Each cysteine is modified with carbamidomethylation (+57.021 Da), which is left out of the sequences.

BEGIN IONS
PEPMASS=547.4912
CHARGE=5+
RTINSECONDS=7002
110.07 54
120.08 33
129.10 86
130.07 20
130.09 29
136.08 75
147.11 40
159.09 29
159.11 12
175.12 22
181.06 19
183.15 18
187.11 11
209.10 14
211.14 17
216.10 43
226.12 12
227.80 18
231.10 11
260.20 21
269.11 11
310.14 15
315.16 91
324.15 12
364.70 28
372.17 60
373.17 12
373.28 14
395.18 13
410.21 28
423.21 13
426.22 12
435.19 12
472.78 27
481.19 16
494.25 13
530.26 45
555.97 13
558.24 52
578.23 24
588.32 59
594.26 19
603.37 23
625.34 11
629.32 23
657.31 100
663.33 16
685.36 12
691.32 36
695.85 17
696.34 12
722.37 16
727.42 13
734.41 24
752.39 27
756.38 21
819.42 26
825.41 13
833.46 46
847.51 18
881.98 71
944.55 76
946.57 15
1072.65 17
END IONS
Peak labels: y1+ = 147.11 | y2+ = 260.20 | y3+ = 373.28 | y5+ = 603.37 | y6+ = 734.41 | y7+ = 847.51 | y8+ = 944.55 | y8++ = 472.78 | y9+ = 1072.65 | y12++ = 727.42 | y14++ = 833.46 | y14+++ = 555.97 | y15++ = 881.98 | y15+++ = 588.32 | b3+ = 372.17 | b4+ = 558.24 | b5+ = 657.31 | b6+ = 756.38 | b21+++ = 825.41 | y1-H2O+ = 129.10 | y1-NH3+ = 130.09 | a5+ = 629.32 | internal-VS-CO = 159.11 | internal-PL-CO = 183.15 | internal-VS = 187.11 | internal-AH = 209.10 | internal-PL = 211.14 | internal-SQ = 216.10 | internal-QP = 226.12 | internal-TE = 231.10 | internal-MH = 269.11 | internal-PPD = 310.14 | internal-VSQ = 315.16 | internal-HW = 324.15 | internal-AHW = 395.18 | internal-HWV = 423.21 | internal-PDMH = 481.19 | internal-PLMTEL = 685.36 | internal-PPDMHL = 691.32 | imm(H) = 110.07 | imm(Y) = 136.08 | imm(W) = 159.09
Possible identities:
#1 YAHWVVSQPPDMHLKPLMTELLK	almost certain
Modified residues: none
Calculated monoisotopic mass: 2732.4182 Da
Precursor error: +0.5 ppm
Matched intensity: 75%
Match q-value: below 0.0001
Source protein: Transportin-2 (Tnpo2, Q99LG2)
Position in protein: 462-484
Organism: Mus musculus
Stretches of unproven order: Y1-H3, S7-Q8, P10-D11, M12-L14, T19-E20

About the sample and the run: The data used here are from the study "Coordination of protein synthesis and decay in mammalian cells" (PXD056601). Sample source (organism): Mus musculus. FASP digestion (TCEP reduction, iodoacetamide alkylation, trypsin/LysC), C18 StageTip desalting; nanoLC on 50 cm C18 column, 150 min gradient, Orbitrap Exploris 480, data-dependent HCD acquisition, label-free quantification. Protease: trypsin. Instrument: Orbitrap Exploris 480 (fragmentation by HCD).